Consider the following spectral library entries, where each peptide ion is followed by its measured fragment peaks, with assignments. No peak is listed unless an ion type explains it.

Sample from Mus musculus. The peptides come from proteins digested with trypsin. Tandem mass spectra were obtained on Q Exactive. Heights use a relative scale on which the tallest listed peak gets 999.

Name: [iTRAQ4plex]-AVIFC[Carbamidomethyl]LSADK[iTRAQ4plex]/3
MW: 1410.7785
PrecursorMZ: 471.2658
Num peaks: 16
120.081 611 immonium F
133.043 337 immonium C(cam)
145.108 238 intact tag
188.150 74 a1
216.146 272 b1
287.220 77 a2
291.215 987 y1
315.215 616 b2
400.303 156 a3
406.241 307 y2
428.299 999 b3
477.279 305 y3
547.373 134 a4
564.311 494 y4
575.367 341 b4
677.395 74 y5
Match confidence: very high, 99%

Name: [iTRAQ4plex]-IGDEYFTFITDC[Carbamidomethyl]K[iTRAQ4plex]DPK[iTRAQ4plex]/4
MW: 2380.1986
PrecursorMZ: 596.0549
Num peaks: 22
120.081 629 immonium F
136.076 209 immonium Y
145.109 110 intact tag
221.128 111 internal-FT-CO
231.113 45 internal-FT-H2O
249.123 59 internal-FT
258.193 42 b1
291.215 226 y1
388.268 999 y2
430.242 274 b3
468.265 98 y5(2+)
531.290 44 a4
548.262 173 internal-DC[Carbamidomethyl]K[iTRAQ4plex]
559.285 401 b4
576.302 131 y7(2+)
632.844 78 y8(2+)
663.289 74 internal-DC[Carbamidomethyl]K[iTRAQ4plex]D
694.354 129 a5
722.348 342 b5
841.422 44 a6
869.417 95 b6
952.452 113 b7-H2O
Match confidence: very high, 99%

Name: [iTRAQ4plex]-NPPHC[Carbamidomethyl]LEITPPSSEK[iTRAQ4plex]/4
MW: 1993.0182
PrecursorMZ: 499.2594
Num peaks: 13
110.071 295 immonium H
145.108 253 intact tag
291.215 999 y1
375.677 318 b5(2+)
394.717 82 y6(2+)
402.247 114 y2-H2O
420.257 158 y2
432.220 139 b6(2+)
496.741 440 b7(2+)
507.290 117 y3
590.315 84 b4
594.322 153 y4
691.375 158 y5
Match confidence: very high, 99%

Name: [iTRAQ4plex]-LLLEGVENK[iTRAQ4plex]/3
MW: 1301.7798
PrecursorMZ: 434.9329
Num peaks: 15
102.055 322 immonium E
145.108 409 intact tag
230.197 137 a1
258.193 463 b1
291.214 999 y1
371.277 792 b2
388.231 349 y2-NH3
405.257 696 y2
456.366 241 a3
484.361 606 b3
516.290 564 y3-H2O
517.277 89 y3-NH3
534.301 583 y3
613.405 224 b4
670.426 594 b5
Match confidence: very high, 99%

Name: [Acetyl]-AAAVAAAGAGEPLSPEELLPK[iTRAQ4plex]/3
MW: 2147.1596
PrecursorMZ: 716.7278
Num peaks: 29
145.109 43 intact tag
183.149 104 internal-PL-CO
185.092 325 b2
187.071 49 internal-GE
199.108 38 internal-EP-CO
200.103 36 internal-AAG
211.144 77 internal-PL
227.103 103 internal-EP
228.134 51 a3
256.129 617 b3
258.108 70 internal-AGE
284.124 35 internal-GEP
291.215 259 y1
298.176 106 internal-PLS
327.203 32 a4
355.197 444 b4
356.145 139 internal-PEE
388.268 999 y2
426.235 462 b5
469.229 100 internal-PEEL
497.272 203 b6
501.352 136 y3
568.310 64 b7
582.314 37 internal-PEELL
625.327 54 b8
743.478 38 y5
969.574 129 y7
1056.607 51 y8
1266.740 33 y10
Match confidence: very high, 99%